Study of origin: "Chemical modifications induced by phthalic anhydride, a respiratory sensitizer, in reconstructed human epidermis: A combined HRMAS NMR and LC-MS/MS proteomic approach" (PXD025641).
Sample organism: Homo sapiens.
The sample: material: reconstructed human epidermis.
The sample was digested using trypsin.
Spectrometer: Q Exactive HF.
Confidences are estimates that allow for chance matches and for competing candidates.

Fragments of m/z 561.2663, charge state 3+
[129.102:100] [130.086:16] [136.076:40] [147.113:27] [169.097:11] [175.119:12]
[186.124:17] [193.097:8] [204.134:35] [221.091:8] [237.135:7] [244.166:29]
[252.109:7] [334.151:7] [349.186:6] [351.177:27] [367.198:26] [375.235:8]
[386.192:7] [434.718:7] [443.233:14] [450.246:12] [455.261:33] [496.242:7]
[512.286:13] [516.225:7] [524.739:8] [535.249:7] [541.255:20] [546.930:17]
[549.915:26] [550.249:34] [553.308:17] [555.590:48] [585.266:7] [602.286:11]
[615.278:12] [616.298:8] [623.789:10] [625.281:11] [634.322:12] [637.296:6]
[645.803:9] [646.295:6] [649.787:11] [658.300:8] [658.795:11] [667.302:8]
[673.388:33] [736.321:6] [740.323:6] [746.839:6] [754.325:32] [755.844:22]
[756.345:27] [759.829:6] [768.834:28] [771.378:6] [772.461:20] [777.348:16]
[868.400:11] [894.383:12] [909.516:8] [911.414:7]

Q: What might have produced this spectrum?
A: KGYSPTHR[Deamidated]EEEYGK
Reliability: 90%
Alternative assignments: -

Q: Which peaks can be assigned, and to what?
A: 129.102 y1-18, 130.086 y1-17, 136.076 immonium Y, 147.113 y1, 169.097 b2-17, 186.124 b2, 193.097 int(GY-28), 204.134 y2, 221.091 int(GY), 349.186 b3, 367.198 y3, 386.192 b7(2+), 496.242 y4, 516.225 y8-17(2+), 524.739 y8(2+), 555.590 precursor-17(3+), 585.266 b10-17(2+), 615.278 y10-17(2+), 623.789 y10(2+), 625.281 y5, 634.322 b6, 649.787 b11-17(2+), 658.300 b11(2+), 658.795 y11-17(2+), 667.302 y11(2+), 736.321 y6-18, 740.323 y12-17(2+), 754.325 y6, 759.829 b13-17(2+), 768.834 y13-17(2+), 771.378 b7, 777.348 y13(2+), 894.383 y7-17, 911.414 y7

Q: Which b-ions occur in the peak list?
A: b2, b3, b6, b7 and b11.

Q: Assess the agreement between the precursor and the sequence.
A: Referenced to the computed m/z of 561.2654, the error is +1.6 ppm.

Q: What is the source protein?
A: Filaggrin (FLG, P20930), residues 162 to 175.